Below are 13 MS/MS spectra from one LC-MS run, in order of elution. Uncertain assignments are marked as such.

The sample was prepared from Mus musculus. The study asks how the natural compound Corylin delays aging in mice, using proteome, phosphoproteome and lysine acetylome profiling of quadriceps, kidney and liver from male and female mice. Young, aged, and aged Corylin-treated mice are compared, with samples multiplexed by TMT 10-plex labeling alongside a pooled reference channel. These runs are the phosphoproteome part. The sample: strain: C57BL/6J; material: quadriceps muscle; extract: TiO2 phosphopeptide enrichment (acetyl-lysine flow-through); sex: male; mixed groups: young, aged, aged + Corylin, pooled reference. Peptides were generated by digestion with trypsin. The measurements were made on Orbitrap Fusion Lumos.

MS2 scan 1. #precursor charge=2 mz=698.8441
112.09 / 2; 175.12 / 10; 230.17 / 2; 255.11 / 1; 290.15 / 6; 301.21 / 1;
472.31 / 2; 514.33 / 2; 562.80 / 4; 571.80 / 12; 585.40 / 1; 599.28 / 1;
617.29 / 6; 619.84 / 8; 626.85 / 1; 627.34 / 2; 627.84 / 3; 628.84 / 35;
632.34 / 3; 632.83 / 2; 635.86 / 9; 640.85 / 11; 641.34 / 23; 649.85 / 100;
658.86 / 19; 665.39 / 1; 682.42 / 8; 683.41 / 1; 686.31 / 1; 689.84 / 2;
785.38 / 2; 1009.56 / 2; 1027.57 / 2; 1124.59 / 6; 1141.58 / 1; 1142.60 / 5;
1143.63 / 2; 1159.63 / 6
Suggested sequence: [+229.1629]-AGRVS[+79.9663]PTEDR
How sure: 99%
Chemical formula: C51[13C]4H95N17[15N]O22P
Calculated mass: 1395.6710 Da
Mass error: +1.9 ppm
Fragment annotation:
  112.09 imm R-NH3
  175.12 y1
  230.17 whole tag
  290.15 y2
  301.21 b1
  514.33 b3
  562.80 b9-H3PO4(2+)
  599.28 y5-H2O
  617.29 y5
  649.85 prec-H3PO4(2+)
  682.42 b5-H3PO4
  686.31 y6-H3PO4
  689.84 prec-H2O(2+)
  785.38 y7-H3PO4
  1009.56 b8-H3PO4
  1124.59 b9-H3PO4

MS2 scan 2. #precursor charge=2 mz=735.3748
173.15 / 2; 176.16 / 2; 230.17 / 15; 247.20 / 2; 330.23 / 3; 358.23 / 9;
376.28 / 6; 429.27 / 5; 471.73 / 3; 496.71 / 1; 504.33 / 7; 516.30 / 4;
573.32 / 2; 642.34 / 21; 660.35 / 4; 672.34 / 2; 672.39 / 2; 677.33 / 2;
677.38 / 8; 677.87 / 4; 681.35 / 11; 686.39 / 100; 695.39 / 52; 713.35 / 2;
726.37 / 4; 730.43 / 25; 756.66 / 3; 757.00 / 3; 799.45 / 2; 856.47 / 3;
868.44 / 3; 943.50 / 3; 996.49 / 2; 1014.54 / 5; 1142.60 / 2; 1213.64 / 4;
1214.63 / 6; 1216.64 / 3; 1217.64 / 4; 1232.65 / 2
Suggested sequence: [+229.1629]-QASGS[+79.9663]PEQK[+229.1629]
How sure: 99%
Chemical formula: C53[13C]8H103N14[15N]2O23P
Calculated mass: 1468.7329 Da
Mass error: +1.5 ppm
Fragment annotation:
  230.17 whole tag
  330.23 a1
  358.23 b1
  376.28 y1
  429.27 b2
  504.33 y2
  516.30 b3
  573.32 b4
  642.34 b5-H3PO4
  686.39 prec-H3PO4(2+)
  726.37 prec-H2O(2+)
  730.43 y4
  799.45 y5-H3PO4
  856.47 y6-H3PO4
  868.44 b7-H3PO4
  943.50 y7-H3PO4
  996.49 b8-H3PO4
  1014.54 y8-H3PO4

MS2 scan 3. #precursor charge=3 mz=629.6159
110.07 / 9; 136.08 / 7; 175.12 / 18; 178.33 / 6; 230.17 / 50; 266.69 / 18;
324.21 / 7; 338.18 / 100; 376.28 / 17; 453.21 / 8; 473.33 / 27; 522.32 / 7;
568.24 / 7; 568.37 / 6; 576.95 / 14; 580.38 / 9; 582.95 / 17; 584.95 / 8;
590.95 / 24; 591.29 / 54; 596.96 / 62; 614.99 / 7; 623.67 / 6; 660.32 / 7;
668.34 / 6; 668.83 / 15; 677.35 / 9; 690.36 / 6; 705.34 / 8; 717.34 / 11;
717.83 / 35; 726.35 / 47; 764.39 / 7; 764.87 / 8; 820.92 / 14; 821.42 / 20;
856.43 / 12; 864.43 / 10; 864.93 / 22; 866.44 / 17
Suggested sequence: [+229.1629]-AFGS[+79.9663]GYRRDDDYR
How sure: 90%
Chemical formula: C75[13C]4H117N23[15N]O28P
Calculated mass: 1885.8311 Da
Mass error: -2.8 ppm
Fragment annotation:
  136.08 imm Y
  175.12 y1
  230.17 whole tag
  338.18 y2
  453.21 y3
  568.24 y4
  596.96 prec-H3PO4(3+)
  668.83 b10-H3PO4(2+)
  726.35 b11-H3PO4(2+)

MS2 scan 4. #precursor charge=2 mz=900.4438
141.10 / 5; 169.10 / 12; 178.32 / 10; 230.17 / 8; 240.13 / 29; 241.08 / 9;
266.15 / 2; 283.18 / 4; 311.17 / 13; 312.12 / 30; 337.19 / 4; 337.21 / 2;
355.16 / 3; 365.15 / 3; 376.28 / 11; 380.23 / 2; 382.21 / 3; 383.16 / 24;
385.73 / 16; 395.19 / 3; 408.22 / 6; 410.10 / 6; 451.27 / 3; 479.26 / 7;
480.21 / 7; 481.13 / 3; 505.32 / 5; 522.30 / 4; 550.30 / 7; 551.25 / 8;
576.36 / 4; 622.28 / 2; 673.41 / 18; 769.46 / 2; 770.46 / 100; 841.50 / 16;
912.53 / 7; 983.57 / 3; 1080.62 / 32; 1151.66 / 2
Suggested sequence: [+42.0106]-S[+79.9663]EAAPAAPAAAPPAEK[+229.1629]
How sure: 99%
Chemical formula: C73[13C]4H124N18[15N]O28P
Calculated mass: 1798.8705 Da
Mass error: +1.4 ppm
Fragment annotation:
  141.10 int. AP-CO
  169.10 int. AP
  230.17 whole tag
  240.13 int. AAP
  241.08 b2-H3PO4
  266.15 int. APP
  311.17 int. AAPA
  312.12 b3-H3PO4
  337.19 int. PAAP
  376.28 y1
  383.16 b4-H3PO4
  395.19 int. PPAE
  408.22 int. PAAPA
  410.10 b3
  479.26 int. PAAPAA
  480.21 b5-H3PO4
  481.13 b4
  505.32 y2
  551.25 b6-H3PO4
  576.36 y3
  622.28 b7-H3PO4
  673.41 y4
  770.46 y5
  841.50 y6
  912.53 y7
  983.57 y8
  1080.62 y9
  1151.66 y10

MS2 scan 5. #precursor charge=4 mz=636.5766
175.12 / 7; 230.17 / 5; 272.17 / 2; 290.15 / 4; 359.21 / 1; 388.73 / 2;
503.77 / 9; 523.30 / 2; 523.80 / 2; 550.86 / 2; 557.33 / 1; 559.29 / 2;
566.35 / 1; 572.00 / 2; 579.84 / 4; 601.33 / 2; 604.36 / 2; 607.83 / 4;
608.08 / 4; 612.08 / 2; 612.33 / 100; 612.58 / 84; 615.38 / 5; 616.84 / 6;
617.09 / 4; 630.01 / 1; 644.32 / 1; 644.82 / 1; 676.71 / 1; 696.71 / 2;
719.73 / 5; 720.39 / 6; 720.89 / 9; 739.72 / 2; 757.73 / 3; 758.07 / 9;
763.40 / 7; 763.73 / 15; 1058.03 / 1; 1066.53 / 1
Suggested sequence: [+229.1629]-EAEEK[+229.1629]LPS[+79.9663]DTEK[+229.1629]EDR
How sure: 90%
Chemical formula: C96[13C]12H179N23[15N]3O41P
Calculated mass: 2542.2772 Da
Mass error: +0.0 ppm
Fragment annotation:
  175.12 y1
  230.17 whole tag
  290.15 y2
  359.21 b1
  388.73 y4(2+)
  503.77 y6(2+)
  523.30 b5(2+)
  523.80 b5(2+) isotope
  559.29 b3
  579.84 b6(2+)
  612.08 prec-H3PO4(4+)
  644.32 y9-H3PO4(2+)
  644.82 y9-H3PO4(2+) isotope
  720.39 b9-H3PO4(2+)
  720.89 b9-H3PO4(2+) isotope

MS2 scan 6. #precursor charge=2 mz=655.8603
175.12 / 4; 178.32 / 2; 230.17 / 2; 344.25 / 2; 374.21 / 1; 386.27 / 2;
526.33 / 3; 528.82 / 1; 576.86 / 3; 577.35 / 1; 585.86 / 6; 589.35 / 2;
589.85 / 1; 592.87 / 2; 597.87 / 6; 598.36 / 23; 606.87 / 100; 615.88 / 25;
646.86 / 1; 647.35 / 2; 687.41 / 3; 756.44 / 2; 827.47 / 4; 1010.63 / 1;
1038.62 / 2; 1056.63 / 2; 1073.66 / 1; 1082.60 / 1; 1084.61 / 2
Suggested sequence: [+229.1629]-RAS[+79.9663]SLLAQR
How sure: 98%
Chemical formula: C49[13C]4H97N17[15N]O18P
Calculated mass: 1309.7070 Da
Mass error: -0.8 ppm
Fragment annotation:
  175.12 y1
  230.17 whole tag
  374.21 y3
  386.27 b1
  526.33 b3-H3PO4
  606.87 prec-H3PO4(2+)
  646.86 prec-H2O(2+)
  647.35 prec-NH3(2+)
  687.41 y6
  756.44 y7-H3PO4
  827.47 y8-H3PO4
  1038.62 b8-H3PO4

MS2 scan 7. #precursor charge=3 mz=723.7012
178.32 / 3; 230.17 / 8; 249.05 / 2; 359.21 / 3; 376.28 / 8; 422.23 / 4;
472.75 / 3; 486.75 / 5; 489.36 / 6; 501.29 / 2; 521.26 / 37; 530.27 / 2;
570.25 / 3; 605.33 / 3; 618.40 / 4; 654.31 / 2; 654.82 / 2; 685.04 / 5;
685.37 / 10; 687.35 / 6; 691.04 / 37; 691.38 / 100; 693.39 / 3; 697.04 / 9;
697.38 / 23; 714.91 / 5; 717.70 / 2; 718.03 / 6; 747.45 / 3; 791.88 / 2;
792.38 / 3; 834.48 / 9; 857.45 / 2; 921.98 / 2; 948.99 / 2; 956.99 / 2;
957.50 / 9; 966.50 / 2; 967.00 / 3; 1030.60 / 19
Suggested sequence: [+229.1629]-EAAADRES[+79.9663]PVSEEIK[+229.1629]
How sure: 99%
Chemical formula: C83[13C]8H152N21[15N]2O35P
Calculated mass: 2168.0768 Da
Mass error: +2.3 ppm
Fragment annotation:
  230.17 whole tag
  359.21 b1
  376.28 y1
  422.23 b6(2+)
  486.75 b7(2+)
  489.36 y2
  501.29 b3
  521.26 b8-H3PO4(2+)
  570.25 b8(2+)
  618.40 y3
  654.82 y9-H2O(2+)
  687.35 b5
  691.04 prec-H3PO4(3+)
  717.70 prec-H2O(3+)
  718.03 prec-NH3(3+)
  747.45 y4
  791.88 b13-H3PO4(2+)
  792.38 b13-H3PO4(2+) isotope
  834.48 y5
  1030.60 y7

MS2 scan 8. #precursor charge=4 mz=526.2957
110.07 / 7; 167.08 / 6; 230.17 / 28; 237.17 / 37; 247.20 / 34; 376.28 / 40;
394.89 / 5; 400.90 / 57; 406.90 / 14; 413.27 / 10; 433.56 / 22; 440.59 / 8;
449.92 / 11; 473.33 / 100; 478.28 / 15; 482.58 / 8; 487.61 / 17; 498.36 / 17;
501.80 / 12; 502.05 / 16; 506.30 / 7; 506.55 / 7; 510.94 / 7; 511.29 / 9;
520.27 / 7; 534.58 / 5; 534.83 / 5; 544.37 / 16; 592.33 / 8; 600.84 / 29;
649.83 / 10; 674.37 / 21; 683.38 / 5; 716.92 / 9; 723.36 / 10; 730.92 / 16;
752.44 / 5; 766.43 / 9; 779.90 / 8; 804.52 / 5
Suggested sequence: [+229.1629]-K[+229.1629]S[+79.9663]SREGDFLAPK[+229.1629]
How sure: 45%
Lower-ranked matches: [+229.1629]-K[+229.1629]SS[+79.9663]REGDFLAPK[+229.1629] 45%
Fragment annotation, assuming the first:
  230.17 whole tag
  237.17 y2(2+)
  376.28 y1
  433.56 b7(3+)
  473.33 y2
  482.58 b8(3+)
  501.80 prec-H3PO4(4+)
  502.05 prec-H3PO4(4+) isotope
  520.27 b9(3+)
  544.37 y3
  600.84 b7-H3PO4(2+)
  649.83 b7(2+)
  674.37 b8-H3PO4(2+)
  723.36 b8(2+)
  730.92 b9-H3PO4(2+)
  766.43 b10-H3PO4(2+)
  779.90 b9(2+)
  804.52 y5

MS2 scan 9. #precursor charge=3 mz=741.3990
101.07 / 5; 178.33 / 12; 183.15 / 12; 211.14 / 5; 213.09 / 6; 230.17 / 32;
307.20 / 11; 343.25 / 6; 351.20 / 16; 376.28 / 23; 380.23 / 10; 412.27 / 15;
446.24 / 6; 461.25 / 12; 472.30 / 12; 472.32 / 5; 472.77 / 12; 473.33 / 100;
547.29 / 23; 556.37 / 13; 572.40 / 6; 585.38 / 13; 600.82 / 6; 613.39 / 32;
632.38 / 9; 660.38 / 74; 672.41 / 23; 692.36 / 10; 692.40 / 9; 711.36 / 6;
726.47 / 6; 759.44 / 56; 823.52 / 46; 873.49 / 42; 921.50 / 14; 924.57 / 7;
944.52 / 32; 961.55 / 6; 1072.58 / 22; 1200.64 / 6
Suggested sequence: [+229.1629]-SETLVNAQQTPLGT[+79.9663]PK[+229.1629]
How sure: 99%
Chemical formula: C88[13C]8H163N22[15N]2O33P
Calculated mass: 2221.1761 Da
Mass error: -0.4 ppm
Fragment annotation:
  101.07 imm Q
  183.15 int. PL-CO
  211.14 int. PL
  230.17 whole tag
  307.20 y4-H3PO4(2+)
  376.28 y1
  412.27 y6-H3PO4(2+)
  446.24 b2
  461.25 y6(2+)
  473.33 y2
  547.29 b3
  556.37 y3-H3PO4
  613.39 y4-H3PO4
  632.38 a4
  660.38 b4
  711.36 y4
  726.47 y5-H3PO4
  759.44 b5
  823.52 y6-H3PO4
  873.49 b6
  921.50 y6
  924.57 y7-H3PO4
  944.52 b7
  1072.58 b8
  1200.64 b9

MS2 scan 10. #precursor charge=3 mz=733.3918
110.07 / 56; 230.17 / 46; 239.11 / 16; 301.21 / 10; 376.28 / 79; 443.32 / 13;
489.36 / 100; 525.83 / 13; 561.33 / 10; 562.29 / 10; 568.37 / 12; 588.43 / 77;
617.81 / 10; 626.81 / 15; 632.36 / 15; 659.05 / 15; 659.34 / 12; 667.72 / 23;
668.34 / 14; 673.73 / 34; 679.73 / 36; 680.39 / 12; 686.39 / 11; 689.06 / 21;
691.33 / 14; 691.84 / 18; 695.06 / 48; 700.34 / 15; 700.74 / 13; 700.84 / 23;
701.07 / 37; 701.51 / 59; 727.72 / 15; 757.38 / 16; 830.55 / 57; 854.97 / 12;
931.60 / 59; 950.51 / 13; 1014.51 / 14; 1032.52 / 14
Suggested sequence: [+229.1629]-AM[+15.9949]IAT[+79.9663]SETHTELVIK[+229.1629]
How sure: 45%
Lower-ranked matches: [+229.1629]-AM[+15.9949]IATS[+79.9663]ETHTELVIK[+229.1629] 45%; [+229.1629]-AM[+15.9949]IATSET[+79.9663]HTELVIK[+229.1629] 10%
Fragment annotation, assuming the first:
  110.07 imm H
  230.17 whole tag
  239.11 int. TH
  301.21 b1
  376.28 y1
  489.36 y2
  525.83 y7-H2O(2+)
  561.33 b3
  568.37 b4-CH4SO
  588.43 y3
  632.36 b4
  700.34 b11-H3PO4(2+)
  700.84 b11-H3PO4(2+) isotope
  701.51 y4
  830.55 y5
  931.60 y6
  1032.52 b8-H3PO4

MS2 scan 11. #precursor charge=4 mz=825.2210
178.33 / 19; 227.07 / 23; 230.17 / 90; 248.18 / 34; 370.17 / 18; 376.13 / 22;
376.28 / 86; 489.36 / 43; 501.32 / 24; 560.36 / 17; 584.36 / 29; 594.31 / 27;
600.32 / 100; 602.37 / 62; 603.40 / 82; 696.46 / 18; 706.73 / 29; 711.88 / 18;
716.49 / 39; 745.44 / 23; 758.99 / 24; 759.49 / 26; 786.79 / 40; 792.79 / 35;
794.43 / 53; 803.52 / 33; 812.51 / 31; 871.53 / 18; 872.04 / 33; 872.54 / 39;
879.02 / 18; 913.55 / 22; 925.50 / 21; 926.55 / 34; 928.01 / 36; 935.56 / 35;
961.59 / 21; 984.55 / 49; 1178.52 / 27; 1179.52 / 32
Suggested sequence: [+229.1629]-AETS[+79.9663]PPPVAAK[+229.1629]PVALPGSQGTSLNLK[+229.1629]
How sure: 75%
Lower-ranked matches: [+229.1629]-AET[+79.9663]SPPPVAAK[+229.1629]PVALPGSQGTSLNLK[+229.1629] 15%
Fragment annotation, assuming the first:
  230.17 whole tag
  370.17 int. PGSQ
  376.28 y1
  489.36 y2
  600.32 b4-H3PO4
  603.40 y3
  696.46 int. PVAAK[+229.1629]
  716.49 y4
  745.44 b11-H3PO4(2+)
  794.43 b11(2+)
  803.52 y5
  879.02 b14-H3PO4(2+)
  928.01 b14(2+)
  935.56 b15-H3PO4(2+)
  961.59 y7
  984.55 b15(2+)

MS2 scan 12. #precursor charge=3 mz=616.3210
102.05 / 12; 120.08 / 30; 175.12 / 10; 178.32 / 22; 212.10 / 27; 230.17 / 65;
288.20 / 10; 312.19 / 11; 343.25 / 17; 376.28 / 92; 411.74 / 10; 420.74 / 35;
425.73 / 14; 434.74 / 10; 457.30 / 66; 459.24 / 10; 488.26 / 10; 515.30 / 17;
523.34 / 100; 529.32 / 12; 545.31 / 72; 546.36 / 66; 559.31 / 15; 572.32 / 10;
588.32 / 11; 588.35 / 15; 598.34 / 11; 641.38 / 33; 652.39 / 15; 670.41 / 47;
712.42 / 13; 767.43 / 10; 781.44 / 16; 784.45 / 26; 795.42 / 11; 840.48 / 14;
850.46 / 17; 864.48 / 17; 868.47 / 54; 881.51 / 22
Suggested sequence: [+229.1629]-LNPSAS[+79.9663]SPNFFK[+229.1629]
How sure: 65%
Lower-ranked matches: [+229.1629]-LNPSASS[+79.9663]PNFFK[+229.1629] 35%
Fragment annotation, assuming the first:
  120.08 imm F
  212.10 int. NP
  230.17 whole tag
  343.25 b1
  376.28 y1
  457.30 b2
  523.34 y2
  641.38 b4
  670.41 y3
  712.42 b5
  767.43 y4-NH3
  781.44 b6-H3PO4
  784.45 y4
  864.48 y5-NH3
  868.47 b7-H3PO4
  881.51 y5

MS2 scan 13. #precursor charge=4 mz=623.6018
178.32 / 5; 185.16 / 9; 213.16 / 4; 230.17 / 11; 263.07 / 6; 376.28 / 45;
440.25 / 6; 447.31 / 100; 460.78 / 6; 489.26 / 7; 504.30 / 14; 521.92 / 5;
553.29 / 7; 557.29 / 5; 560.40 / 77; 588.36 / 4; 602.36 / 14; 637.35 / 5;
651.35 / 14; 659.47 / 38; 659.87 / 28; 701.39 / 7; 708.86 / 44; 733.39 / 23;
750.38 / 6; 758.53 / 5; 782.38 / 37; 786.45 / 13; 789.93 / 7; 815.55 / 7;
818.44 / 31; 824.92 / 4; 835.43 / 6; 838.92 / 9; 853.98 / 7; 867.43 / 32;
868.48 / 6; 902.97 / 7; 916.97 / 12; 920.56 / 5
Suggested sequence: [+229.1629]-TK[+229.1629]YS[+79.9663]SPVDM[+15.9949]LGVVLAK[+229.1629]
How sure: 55%
Lower-ranked matches: [+229.1629]-T[+79.9663]K[+229.1629]YSSPVDM[+15.9949]LGVVLAK[+229.1629] 25%; [+229.1629]-TK[+229.1629]YSS[+79.9663]PVDM[+15.9949]LGVVLAK[+229.1629] 20%
Fragment annotation, assuming the first:
  185.16 int. VL-CO
  213.16 int. VL
  230.17 whole tag
  263.07 int. DM[+15.9949]
  376.28 y1
  447.31 y2
  460.78 b4-H3PO4(2+)
  504.30 b5-H3PO4(2+)
  553.29 b5(2+)
  560.40 y3
  602.36 b7-H3PO4(2+)
  651.35 b7(2+)
  659.47 y4
  659.87 b8-H3PO4(2+)
  708.86 b8(2+)
  733.39 b9-H3PO4(2+)
  758.53 y5
  782.38 b9(2+)
  789.93 b10-H3PO4(2+)
  815.55 y6
  818.44 b11-H3PO4(2+)
  838.92 b10(2+)
  867.43 b11(2+)
  916.97 b12(2+)
  920.56 b4-H3PO4